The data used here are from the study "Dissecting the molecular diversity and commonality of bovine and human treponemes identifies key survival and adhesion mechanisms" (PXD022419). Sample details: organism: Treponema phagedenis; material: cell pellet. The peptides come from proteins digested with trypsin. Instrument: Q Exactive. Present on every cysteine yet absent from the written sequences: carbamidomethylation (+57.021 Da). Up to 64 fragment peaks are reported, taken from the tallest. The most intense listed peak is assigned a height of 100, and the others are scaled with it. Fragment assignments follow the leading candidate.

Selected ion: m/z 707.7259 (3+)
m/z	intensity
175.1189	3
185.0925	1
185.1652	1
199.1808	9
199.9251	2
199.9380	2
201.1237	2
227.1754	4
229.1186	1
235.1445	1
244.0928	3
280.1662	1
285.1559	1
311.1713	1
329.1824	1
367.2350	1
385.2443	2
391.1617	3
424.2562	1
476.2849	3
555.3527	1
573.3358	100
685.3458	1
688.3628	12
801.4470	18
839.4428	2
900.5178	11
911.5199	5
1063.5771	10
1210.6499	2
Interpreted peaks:
175.1189: y1 +R
476.2849: y4 +SIT
573.3358: y5 +P
688.3628: y6 +D
801.4470: y7 +L
900.5178: y8 +V
1063.5771: y9 +Y
1210.6499: y10 +F
227.1754: b2 +LI
385.2443: b4 +SA
555.3527: b6 +LG
911.5199: b9 +INE
367.2350: b4-H2O
199.1808: a2
185.0925: internal PS
201.1237: internal IS
229.1186: internal LD
244.0928: internal NE
285.1559: internal GIN
329.1824: internal SALG
391.1617: internal NEF
Interpretation: LISALGINEFYVLDPSITR
Posterior probability: 0.99
Lower-ranked matches: none found
Elemental formula: C98H157N23O29
Monoisotopic mass: 2120.1518 Da
Precursor error: +1.9 ppm
Matched intensity: 94%
Bonds covered: 11 of 18
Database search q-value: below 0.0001
Neutral mass: 2120.156 Da